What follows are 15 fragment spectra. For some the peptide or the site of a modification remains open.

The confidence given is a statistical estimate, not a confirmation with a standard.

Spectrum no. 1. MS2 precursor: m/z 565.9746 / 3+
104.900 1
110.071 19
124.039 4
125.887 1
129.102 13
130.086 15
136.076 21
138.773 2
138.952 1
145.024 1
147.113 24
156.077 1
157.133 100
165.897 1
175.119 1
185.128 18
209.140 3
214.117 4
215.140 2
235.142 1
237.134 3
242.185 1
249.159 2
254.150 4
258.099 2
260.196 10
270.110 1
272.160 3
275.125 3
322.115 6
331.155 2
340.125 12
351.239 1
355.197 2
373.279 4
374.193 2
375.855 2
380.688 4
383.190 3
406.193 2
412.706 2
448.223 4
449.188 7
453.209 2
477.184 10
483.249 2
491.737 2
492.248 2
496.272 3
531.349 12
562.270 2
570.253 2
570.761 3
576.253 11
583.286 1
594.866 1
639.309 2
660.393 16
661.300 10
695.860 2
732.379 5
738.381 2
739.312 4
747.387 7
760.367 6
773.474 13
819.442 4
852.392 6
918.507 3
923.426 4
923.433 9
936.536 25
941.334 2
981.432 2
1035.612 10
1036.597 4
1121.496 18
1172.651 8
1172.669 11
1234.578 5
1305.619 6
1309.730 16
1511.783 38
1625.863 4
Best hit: ALSDHHVYLEGTLLK
P(correct): 90%
Runners-up: -
Error: +1.6 ppm
Annotation: a2 = 157.133, y13 = 1511.783, y8 = 936.536, y1 = 147.113, Imm-Y = 136.076, Imm-H = 110.071, b2 = 185.128, y11 = 1309.730, y6 = 660.393, y1-NH3 = 130.086, y1-H2O = 129.102, y7 = 773.474, y5 = 531.349, internal SDH = 340.125, y10 = 1172.669, y9 = 1035.612, y2 = 260.196, internal SDHH = 477.184, b6 = 661.300, b8 = 923.433, y13-H2O++ = 747.387, internal SDH-H2O = 322.115, b12-H2O = 1305.619, b7 = 760.367, a7 = 732.379, b7++ = 380.688, y3 = 373.279, b3-H2O = 254.150, internal HV = 237.134, internal HV-CO = 209.140, internal HH = 275.125, b3 = 272.160, internal HHV = 374.193, b8-H2O++ = 453.209, b6++ = 331.155, internal TL = 215.140, internal YLE = 406.193, b10++ = 583.286, y2-H2O = 242.185

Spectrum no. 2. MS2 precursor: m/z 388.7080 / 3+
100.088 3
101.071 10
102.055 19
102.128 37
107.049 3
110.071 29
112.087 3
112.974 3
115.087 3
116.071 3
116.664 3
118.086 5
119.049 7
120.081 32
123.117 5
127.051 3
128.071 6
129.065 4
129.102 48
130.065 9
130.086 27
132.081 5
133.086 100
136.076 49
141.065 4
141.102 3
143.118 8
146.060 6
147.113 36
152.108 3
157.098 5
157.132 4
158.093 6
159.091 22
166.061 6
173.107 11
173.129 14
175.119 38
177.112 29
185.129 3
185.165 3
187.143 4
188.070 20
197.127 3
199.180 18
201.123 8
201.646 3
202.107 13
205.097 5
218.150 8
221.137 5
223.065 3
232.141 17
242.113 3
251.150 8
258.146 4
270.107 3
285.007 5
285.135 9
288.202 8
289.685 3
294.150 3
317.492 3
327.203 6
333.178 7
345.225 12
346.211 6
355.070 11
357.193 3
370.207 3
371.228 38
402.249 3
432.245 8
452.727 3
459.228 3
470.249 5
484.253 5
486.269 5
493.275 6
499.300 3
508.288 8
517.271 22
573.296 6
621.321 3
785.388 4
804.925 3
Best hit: none found

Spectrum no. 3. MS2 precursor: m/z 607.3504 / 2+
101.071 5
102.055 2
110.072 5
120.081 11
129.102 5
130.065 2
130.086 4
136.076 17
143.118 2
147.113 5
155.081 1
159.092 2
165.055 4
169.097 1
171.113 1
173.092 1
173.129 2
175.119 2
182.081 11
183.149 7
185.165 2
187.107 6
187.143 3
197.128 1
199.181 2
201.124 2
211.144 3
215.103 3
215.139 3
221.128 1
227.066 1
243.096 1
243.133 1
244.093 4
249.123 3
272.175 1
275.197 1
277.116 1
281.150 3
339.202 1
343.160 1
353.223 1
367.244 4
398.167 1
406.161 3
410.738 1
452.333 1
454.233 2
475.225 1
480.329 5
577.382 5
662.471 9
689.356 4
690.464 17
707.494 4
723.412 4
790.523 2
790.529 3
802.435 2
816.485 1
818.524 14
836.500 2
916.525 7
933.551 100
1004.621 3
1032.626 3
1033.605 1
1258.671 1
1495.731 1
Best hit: no reliable match

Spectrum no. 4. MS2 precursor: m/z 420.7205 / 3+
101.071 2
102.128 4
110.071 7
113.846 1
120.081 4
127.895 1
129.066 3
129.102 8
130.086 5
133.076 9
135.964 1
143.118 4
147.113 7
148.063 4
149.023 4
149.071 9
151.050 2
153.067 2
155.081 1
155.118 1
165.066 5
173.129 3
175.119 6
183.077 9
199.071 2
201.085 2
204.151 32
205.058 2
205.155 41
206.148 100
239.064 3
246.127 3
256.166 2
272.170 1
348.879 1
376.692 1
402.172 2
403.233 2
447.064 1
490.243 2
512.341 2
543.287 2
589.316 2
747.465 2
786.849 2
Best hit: no reliable match

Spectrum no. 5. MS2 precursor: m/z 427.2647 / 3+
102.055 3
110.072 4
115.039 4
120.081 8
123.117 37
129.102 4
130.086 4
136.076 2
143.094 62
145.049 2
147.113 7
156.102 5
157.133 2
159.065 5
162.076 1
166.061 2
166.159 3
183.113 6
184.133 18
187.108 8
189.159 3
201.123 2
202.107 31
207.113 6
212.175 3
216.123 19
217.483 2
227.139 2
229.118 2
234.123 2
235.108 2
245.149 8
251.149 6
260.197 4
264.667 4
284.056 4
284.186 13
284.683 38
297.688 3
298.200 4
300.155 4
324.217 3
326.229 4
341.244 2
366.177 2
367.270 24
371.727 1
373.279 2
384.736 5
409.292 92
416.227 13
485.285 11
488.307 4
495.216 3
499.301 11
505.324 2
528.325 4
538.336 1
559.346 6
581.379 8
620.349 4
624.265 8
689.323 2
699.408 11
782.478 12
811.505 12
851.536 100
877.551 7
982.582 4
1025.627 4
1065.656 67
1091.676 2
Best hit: unidentified

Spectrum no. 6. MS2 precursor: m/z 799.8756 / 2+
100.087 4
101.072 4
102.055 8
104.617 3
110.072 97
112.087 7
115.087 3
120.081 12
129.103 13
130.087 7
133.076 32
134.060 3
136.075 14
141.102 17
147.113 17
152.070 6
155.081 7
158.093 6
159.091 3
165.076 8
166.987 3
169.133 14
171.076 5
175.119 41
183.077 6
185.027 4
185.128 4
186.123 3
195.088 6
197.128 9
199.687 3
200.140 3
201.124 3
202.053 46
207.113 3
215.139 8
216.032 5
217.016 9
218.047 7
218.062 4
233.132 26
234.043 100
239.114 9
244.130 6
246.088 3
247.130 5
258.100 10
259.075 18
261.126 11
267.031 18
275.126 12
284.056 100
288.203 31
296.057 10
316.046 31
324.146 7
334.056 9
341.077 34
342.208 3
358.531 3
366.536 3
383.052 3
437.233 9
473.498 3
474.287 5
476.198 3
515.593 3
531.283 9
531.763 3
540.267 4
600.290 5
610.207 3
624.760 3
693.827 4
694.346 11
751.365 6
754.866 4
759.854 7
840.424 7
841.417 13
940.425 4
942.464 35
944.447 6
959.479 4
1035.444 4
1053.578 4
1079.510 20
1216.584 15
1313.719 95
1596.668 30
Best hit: no peptide assigned

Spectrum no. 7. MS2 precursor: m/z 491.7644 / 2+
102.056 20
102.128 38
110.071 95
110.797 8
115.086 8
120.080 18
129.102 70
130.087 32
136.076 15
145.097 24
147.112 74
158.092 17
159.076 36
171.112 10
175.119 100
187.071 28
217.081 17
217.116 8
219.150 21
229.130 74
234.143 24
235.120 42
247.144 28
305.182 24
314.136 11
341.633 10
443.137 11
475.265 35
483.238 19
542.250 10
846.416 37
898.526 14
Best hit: no peptide assigned

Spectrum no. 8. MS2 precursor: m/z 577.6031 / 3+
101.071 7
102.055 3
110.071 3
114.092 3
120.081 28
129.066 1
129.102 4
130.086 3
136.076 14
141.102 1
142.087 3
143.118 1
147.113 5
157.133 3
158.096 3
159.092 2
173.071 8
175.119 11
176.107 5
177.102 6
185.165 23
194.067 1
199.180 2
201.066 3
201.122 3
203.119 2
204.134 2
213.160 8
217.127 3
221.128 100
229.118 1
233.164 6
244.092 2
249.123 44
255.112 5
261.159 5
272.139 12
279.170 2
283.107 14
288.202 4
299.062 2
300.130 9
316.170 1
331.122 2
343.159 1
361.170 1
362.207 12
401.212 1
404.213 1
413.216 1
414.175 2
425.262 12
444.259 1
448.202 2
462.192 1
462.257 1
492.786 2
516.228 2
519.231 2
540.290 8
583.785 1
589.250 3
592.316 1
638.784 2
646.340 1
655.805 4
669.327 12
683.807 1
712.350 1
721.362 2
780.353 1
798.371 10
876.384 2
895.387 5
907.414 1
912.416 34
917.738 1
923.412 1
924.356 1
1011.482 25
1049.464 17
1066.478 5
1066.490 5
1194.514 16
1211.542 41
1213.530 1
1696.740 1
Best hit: no peptide assigned

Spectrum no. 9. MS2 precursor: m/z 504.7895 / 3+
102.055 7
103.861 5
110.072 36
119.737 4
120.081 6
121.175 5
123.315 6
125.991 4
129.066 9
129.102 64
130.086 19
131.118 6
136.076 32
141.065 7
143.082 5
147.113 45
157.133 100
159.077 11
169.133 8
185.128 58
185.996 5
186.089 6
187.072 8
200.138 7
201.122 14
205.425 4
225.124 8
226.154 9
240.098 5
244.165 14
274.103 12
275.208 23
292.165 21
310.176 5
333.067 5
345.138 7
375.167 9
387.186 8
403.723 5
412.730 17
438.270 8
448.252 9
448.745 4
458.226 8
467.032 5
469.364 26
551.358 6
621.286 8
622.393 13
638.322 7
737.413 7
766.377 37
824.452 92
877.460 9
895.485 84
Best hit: no confident match

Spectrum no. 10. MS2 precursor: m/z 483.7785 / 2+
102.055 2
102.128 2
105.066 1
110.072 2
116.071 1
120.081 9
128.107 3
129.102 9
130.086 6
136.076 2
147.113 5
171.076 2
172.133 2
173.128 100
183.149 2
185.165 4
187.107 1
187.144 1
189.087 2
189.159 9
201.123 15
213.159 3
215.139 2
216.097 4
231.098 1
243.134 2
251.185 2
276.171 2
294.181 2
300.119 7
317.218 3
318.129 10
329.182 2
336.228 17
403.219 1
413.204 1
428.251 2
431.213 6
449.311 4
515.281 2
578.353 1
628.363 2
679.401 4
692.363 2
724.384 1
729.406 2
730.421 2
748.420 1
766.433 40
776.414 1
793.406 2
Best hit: unknown

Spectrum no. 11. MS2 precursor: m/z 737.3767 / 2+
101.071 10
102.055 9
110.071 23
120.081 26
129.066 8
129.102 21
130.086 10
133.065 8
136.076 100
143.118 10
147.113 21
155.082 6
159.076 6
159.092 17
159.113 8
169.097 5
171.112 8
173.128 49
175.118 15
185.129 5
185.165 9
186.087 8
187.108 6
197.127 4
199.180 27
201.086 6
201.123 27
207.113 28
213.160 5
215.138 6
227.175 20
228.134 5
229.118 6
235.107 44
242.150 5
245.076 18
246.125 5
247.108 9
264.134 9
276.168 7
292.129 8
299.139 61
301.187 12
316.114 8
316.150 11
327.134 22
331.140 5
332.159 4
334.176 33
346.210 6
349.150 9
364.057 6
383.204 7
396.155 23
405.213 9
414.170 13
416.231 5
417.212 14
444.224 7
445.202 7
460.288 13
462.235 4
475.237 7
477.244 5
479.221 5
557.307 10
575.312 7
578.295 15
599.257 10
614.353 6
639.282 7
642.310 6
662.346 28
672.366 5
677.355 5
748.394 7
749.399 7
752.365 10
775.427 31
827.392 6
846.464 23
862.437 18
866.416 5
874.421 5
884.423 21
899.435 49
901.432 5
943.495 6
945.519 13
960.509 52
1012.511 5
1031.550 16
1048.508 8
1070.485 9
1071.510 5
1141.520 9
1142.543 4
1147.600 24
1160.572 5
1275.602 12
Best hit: no peptide assigned

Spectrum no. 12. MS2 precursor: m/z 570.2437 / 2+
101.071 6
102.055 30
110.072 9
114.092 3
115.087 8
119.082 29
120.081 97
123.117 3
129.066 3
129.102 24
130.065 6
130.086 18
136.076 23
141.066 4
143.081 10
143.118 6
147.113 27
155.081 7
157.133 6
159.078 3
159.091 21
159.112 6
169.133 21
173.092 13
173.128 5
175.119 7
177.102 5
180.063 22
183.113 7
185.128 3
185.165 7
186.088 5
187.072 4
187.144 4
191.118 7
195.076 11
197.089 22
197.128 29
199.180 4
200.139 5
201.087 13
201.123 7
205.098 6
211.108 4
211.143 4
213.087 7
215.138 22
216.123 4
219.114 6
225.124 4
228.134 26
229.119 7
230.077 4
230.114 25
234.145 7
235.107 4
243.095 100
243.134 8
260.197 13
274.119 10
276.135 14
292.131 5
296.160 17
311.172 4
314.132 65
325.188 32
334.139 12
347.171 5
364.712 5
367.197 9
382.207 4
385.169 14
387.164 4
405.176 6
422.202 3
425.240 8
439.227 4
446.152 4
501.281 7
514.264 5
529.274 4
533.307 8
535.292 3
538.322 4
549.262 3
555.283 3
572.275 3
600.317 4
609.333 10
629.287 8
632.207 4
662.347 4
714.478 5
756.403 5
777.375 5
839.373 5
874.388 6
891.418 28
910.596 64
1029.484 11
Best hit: no confident match

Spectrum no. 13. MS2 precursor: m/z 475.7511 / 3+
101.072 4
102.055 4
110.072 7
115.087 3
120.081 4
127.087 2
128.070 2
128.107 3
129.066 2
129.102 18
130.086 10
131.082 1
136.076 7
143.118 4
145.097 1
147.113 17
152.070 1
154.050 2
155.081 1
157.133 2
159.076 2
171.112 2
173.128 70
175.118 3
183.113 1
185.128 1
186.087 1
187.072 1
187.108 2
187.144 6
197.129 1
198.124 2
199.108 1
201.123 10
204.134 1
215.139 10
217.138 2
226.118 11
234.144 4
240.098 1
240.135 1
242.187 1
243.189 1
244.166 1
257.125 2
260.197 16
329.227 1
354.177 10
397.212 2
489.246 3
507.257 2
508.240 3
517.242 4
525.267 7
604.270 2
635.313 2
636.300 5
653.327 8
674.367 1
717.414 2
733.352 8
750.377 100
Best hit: no reliable match

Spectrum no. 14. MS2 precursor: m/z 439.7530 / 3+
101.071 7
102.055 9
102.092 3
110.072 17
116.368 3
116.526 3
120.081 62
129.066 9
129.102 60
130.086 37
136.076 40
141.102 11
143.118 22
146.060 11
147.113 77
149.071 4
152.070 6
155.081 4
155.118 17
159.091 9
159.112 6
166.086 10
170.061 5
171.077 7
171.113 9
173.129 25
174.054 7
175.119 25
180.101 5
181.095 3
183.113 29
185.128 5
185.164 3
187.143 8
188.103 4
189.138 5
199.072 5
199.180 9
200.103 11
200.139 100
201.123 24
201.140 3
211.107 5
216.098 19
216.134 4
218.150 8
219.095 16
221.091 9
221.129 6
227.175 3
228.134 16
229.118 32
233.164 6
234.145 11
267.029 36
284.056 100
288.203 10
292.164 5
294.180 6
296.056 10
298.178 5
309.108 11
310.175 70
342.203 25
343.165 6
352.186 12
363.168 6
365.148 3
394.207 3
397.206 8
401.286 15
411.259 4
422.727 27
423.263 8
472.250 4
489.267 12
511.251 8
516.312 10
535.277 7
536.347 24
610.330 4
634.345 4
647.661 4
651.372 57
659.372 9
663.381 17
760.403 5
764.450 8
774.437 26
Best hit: unidentified

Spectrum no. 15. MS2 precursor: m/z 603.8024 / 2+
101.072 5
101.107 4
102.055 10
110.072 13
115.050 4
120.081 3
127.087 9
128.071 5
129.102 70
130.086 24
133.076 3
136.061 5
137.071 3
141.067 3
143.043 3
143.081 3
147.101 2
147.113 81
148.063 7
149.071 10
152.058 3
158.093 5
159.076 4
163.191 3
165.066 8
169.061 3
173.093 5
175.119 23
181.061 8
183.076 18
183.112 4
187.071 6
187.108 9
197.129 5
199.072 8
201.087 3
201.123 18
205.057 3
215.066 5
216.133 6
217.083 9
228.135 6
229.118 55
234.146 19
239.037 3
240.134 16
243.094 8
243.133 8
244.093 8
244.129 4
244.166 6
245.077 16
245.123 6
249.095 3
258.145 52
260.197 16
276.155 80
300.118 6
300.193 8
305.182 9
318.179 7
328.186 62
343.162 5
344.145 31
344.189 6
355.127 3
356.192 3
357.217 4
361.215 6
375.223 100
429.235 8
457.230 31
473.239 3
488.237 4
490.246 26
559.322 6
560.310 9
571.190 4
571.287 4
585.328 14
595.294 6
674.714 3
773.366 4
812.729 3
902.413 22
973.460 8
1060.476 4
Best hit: TREESLGEASK
P(correct): 45%
Runners-up: anything else (55%)
Annotation: y1 = 147.113, y1-H2O = 129.102, y1-NH3 = 130.086, b8 = 902.413, y2 = 234.146, Imm-E = 102.055, y3 = 305.182, b9 = 973.460, p-NH3++ = 595.294, y2-H2O = 216.133, b10 = 1060.476, Imm-K = 101.107, b7 = 773.366, y5-H2O = 473.239

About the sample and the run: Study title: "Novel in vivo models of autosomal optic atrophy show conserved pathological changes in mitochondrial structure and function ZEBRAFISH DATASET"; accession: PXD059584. The sample derives from Danio rerio. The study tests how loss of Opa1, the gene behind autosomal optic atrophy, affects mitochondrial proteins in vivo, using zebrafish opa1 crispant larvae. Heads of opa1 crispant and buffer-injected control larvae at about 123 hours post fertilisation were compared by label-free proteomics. Peptides were generated by digestion with trypsin. Spectra from Q Exactive. The software merged each recognised isotope cluster into one peak at charge 1.